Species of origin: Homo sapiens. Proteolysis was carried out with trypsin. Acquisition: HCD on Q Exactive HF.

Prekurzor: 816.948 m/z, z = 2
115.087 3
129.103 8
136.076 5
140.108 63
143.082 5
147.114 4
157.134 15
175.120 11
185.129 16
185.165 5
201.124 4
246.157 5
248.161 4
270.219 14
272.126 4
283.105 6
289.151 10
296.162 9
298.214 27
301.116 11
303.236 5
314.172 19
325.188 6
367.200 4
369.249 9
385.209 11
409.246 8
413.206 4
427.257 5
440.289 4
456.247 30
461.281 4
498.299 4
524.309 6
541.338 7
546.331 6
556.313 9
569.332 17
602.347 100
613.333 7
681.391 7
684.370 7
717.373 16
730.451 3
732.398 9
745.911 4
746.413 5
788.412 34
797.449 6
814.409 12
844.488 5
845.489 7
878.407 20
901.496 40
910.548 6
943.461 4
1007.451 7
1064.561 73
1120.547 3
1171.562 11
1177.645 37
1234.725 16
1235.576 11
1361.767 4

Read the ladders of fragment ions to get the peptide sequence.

Precursor: m/z 816.948; charge: 2+; neutral mass: 1631.881 Da.

y series (read from the C-terminus; start 19.018, water plus a proton):
y1 175.120: +156.102 = R
y2 246.157: +71.037 = A
y(n) 602.347: +356.190 = a gap that this step does not resolve
y(n) 717.373: +115.026 = D
y(n) 788.412: +71.039 = A
y(n) 901.496: +113.084 = L/I
y(n) 1064.561: +163.065 = Y
y(n) 1177.645: +113.084 = L/I
y(n) 1361.767: +184.122 = perhaps A + L/I (order unknown)
From the last y ion to the intact peptide (MH+): 271.12 = perhaps D + R (order unknown)

Starting from a proton (1.007), the b series reads from the N-terminus:
b2 143.082: +142.075 = maybe A + A
b3 272.126: +129.044 = E
b(n) 456.247: +184.121 = perhaps A + L/I (order unknown)
b(n) 569.332: +113.085 = L/I
b(n) 732.398: +163.066 = Y

So far the sequence reads <gap 142.075>E<gap 184.121>LYLAD<gap 356.190>AR, with masses in place of the unread parts. L stands for leucine or isoleucine, which have the same mass.

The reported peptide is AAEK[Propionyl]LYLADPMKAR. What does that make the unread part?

- AA: calculated 142.074, observed 142.075
- K[Propionyl]: calculated 184.121, observed 184.121
- PMK: calculated 356.188, observed 356.190
Whole peptide: calculated 1631.871 Da, measured 1631.881.

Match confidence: high, 90%
Interpreted peaks:
| m/z | ion |
|---|---|
| 115.087 | a2+ |
| 136.076 | immonium Y |
| 143.082 | b2+ |
| 157.134 | internal LA-CO |
| 175.120 | y1+ |
| 185.129 | internal LA |
| 246.157 | y2+ |
| 270.219 | internal K[Propionyl]L-CO |
| 272.126 | b3+ |
| 296.162 | internal EK[Propionyl]-H2O |
| 298.214 | internal K[Propionyl]L |
| 314.172 | internal EK[Propionyl] |
| 367.200 | internal AEK[Propionyl]-H2O |
| 385.209 | internal AEK[Propionyl] |
| 409.246 | internal EK[Propionyl]L-H2O |
| 427.257 | internal EK[Propionyl]L |
| 456.247 | b4+ |
| 461.281 | internal K[Propionyl]LY |
| 541.338 | a5+ |
| 569.332 | b5+ |
| 602.347 | y5+ |
| 681.391 | y11++ |
| 717.373 | y6+ |
| 732.398 | b6+ |
| 745.911 | y12++ |
| 746.413 | y12++ 13C |
| 788.412 | y7+ |
| 901.496 | y8+ |
| 1064.561 | y9+ |
| 1177.645 | y10+ |
| 1361.767 | y11+ |